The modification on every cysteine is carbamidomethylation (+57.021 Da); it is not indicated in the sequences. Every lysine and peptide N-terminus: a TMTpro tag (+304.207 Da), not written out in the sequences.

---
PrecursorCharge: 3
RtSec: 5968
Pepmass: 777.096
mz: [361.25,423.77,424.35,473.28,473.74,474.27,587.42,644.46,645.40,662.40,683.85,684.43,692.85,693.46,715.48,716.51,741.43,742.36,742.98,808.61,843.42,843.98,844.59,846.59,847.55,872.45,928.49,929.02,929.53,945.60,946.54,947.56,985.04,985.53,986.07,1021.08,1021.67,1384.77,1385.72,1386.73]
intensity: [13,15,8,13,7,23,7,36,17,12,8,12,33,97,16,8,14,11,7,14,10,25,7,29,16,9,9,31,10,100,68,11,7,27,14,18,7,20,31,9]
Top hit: LDELAVPTADDGLAGLLADR, 90%
Modifications: only the fixed ones; Chemical formula: C95[13C]7H170N24[15N]2O35; Calculated mass: 2328.2497 Da; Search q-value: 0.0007; Protein match: Xylose isomerase (xylA, A0A291Q1V4); Protein's organism: Streptomyces formicae; Neutral mass: 2328.266 Da; Residues the ladder does not order: L1-E3, L4-A5, P7-L13, A18-R20
Fragment ions: y3 361.25; y4 474.27; y5 587.42; y6 644.46; y7 715.48; y14 1384.77; y14++ 692.85; b3 662.40; b5 846.59; b5++ 423.77; b6 945.60; b14++ 843.42; b15++ 872.45; b16++ 928.49; b17++ 985.53; y14-H2O++ 683.85; y6 13C 645.40; y7 13C 716.51; b5 13C 847.55; b6 13C 946.54

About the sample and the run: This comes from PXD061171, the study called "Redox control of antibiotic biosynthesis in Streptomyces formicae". The sample is from Streptomyces formicae. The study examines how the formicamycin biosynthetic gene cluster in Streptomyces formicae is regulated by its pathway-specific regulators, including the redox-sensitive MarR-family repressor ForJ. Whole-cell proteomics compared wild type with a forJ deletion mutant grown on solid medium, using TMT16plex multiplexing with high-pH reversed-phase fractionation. Experimental condition: material: whole-cell biomass; medium: SFM agar; time: 5 days growth. Digestion of the proteins employed trypsin. Spectra from Orbitrap Eclipse, fragmentation method CID. Fragments were measured at unit resolution, so match them within 0.5 m/z.